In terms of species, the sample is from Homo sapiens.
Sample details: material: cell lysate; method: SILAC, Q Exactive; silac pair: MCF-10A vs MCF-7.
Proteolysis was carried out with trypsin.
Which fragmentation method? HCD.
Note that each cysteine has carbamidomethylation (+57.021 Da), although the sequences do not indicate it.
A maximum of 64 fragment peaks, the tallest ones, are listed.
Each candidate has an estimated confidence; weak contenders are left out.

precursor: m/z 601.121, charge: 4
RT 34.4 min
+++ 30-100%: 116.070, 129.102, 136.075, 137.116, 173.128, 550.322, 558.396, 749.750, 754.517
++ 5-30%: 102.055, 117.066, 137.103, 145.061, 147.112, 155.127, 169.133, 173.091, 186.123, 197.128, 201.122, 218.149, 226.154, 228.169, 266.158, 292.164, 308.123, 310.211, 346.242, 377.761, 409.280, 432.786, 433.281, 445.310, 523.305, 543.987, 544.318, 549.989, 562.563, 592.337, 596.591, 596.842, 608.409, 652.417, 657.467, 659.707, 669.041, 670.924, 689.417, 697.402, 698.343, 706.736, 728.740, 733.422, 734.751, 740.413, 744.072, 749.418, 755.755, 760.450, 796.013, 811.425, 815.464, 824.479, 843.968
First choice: SGYYKVLGKGKLPKQPVIVKAK
Probability correct: 0.99
Other contenders: none
Modified residues: none | Calculated monoisotopic mass: 2400.4621 Da | Bond coverage: 12 of 21 | Species: Homo sapiens | Neutral mass: 2400.455 Da
Fragment ions:
117.066: a2
129.102: y1-H2O
136.075: immonium Y
145.061: b2
147.112: y1
201.122: y2-NH3
218.149: y2
308.123: b3
310.211: int. PVI
346.242: y3
377.761: y7++
409.280: int. PVIV
433.281: y8-NH3++
445.310: y4
549.989: b15+++
550.322: b15+++ isotope
558.396: y5
608.409: int. PVIVKA
657.467: y6
698.343: b6
754.517: y7
760.450: b14++
796.013: y15++
811.425: b7
815.464: b15-H2O++
824.479: b15++